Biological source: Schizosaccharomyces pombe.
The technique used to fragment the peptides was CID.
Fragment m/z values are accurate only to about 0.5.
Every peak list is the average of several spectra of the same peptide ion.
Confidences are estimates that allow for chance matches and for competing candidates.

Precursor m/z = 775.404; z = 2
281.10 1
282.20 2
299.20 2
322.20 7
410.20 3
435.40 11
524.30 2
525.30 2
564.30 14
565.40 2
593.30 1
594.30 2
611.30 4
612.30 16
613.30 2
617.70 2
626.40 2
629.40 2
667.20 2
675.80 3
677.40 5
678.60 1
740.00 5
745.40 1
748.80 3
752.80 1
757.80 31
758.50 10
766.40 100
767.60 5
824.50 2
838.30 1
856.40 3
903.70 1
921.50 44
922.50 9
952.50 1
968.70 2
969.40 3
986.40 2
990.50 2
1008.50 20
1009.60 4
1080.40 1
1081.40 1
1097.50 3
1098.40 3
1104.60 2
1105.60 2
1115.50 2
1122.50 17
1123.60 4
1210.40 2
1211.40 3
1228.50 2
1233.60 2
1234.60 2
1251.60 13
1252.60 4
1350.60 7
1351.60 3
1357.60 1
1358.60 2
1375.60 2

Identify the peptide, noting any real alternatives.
{"QAVENSPFLEIFR": "99%"}

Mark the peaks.
ion	m/z
precursor-H2O++	766.40
y7	921.50
y8	1008.50
y9	1122.50
b6-NH3	612.30
y4	564.30
y10	1251.60
y3	435.40
y7 iso1	922.50
y11	1350.60
y2	322.20
y5	677.40
y8 iso1	1009.60
y9 iso1	1123.60
y10 iso1	1252.60
b6-H2O	611.30
b9-NH3	969.40
b10-NH3	1098.40
b4-H2O	410.20
y11 iso1	1351.60
b8-NH3	856.40
y11++	675.80
b10-H2O	1097.50
y9-NH3	1105.60
y6	824.50
b3	299.20
b11	1228.50
b10	1115.50
b6-NH3 iso1	613.30
y4 iso1	565.40
y5 iso1	678.60